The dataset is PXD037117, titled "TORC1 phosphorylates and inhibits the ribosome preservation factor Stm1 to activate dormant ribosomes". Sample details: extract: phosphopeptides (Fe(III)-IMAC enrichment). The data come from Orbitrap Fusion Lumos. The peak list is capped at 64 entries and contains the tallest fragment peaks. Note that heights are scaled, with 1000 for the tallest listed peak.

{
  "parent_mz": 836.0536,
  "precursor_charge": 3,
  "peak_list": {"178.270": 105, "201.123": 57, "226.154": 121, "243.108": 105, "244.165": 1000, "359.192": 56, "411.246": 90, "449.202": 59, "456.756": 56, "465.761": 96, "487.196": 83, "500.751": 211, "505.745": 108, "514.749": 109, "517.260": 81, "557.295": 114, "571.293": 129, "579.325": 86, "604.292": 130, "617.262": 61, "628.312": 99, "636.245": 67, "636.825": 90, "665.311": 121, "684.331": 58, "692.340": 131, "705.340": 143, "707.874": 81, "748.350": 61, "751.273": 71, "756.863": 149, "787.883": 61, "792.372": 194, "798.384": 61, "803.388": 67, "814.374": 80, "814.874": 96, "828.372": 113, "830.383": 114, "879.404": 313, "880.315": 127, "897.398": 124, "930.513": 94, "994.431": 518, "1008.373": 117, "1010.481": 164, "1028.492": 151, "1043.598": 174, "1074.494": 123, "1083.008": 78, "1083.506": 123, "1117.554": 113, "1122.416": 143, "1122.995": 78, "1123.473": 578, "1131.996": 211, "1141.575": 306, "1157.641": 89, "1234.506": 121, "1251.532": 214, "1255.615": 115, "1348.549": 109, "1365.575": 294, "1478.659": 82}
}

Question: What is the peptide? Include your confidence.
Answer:
1) RKGS(ph)GVYSLLNQEDSSTSSADPK | 99%

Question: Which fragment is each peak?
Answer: 244.165 y2 | 1123.473 y11 | 994.431 y10 | 879.404 y9 | 1141.575 b10 | 1365.575 y13 | 1251.532 y12 | 1131.996 b21^2 | 792.372 y8 | 1043.598 b10-H3PO4 | 1010.481 b9-H2O | 1028.492 b9 | 756.863 b13^2 | 705.340 y7 | 692.340 b12^2 | 604.292 y6 | 571.293 b10^2 | 897.398 b8-H2O | 665.311 b6 | 226.154 y2-H2O | 1234.506 y12-NH3 | 1255.615 b11 | 830.383 prec-NH3^3 | 828.372 b7 | 1348.549 y13-NH3 | 514.749 b9^2 | 505.745 b9-H2O^2 | 243.108 internal NQ | 628.312 b11^2 | 465.761 b9-H3PO4^2 | 814.874 b14^2 iso1 | 930.513 b9-H3PO4 | 411.246 b4-H3PO4 | 1157.641 b11-H3PO4 | 579.325 b11-H3PO4^2 | 1478.659 y14 | 707.874 b13-H3PO4^2 | 517.260 y5 | 814.374 b14^2 | 1122.995 b21-H2O^2 | 803.388 prec-H3PO4^3 | 617.262 y12-H2O^2 | 748.350 b13-NH3^2 | 449.202 b8-H2O^2 | 201.123 internal SL | 359.192 y3

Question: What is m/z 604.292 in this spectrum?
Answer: m/z 604.292 is assigned as y6, that is, the last 6 residues (SSADPK), charge 1+.